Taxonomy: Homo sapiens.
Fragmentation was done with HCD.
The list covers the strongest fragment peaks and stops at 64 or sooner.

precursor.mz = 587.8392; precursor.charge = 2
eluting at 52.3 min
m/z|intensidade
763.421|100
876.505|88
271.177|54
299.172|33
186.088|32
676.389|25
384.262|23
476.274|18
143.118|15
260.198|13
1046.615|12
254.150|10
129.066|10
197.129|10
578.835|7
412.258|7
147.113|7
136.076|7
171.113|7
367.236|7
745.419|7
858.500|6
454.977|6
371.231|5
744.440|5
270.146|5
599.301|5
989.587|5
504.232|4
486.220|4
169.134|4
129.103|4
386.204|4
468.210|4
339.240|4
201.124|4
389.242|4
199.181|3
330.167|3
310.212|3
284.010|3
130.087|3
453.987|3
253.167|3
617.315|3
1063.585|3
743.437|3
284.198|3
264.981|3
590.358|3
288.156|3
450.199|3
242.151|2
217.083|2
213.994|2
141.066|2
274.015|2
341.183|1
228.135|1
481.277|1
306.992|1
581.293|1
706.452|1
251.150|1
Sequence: GAGLLSSISELK (near certain)
Formula: C51H91N13O18
Protein: Tryptophan 5-hydroxylase 1 (TPH1, P17752)
Location: 331-342
Taxon: Homo sapiens
Fragment assignments: b2+ (129.066) | y1-H2O+ (129.103) | y1-NH3+ (130.087) | int. GL-CO (143.118) | y1+ (147.113) | int. GL (171.113) | b3+ (186.088) | int. LS (201.124) | int. SE (217.083) | int. AGL (242.151) | y2+ (260.198) | int. LSS-H2O (270.146) | a4+ (271.177) | int. GLL (284.198) | int. LSS (288.156) | b4+ (299.172) | int. ISE (330.167) | y3-H2O+ (371.231) | a5+ (384.262) | y3+ (389.242) | b5+ (412.258) | y4+ (476.274) | b6-H2O+ (481.277) | precursor-H2O++ (578.835) | y6+ (676.389) | y7+ (763.421) | y8-H2O+ (858.500) | y8+ (876.505) | y9+ (989.587) | y10+ (1046.615)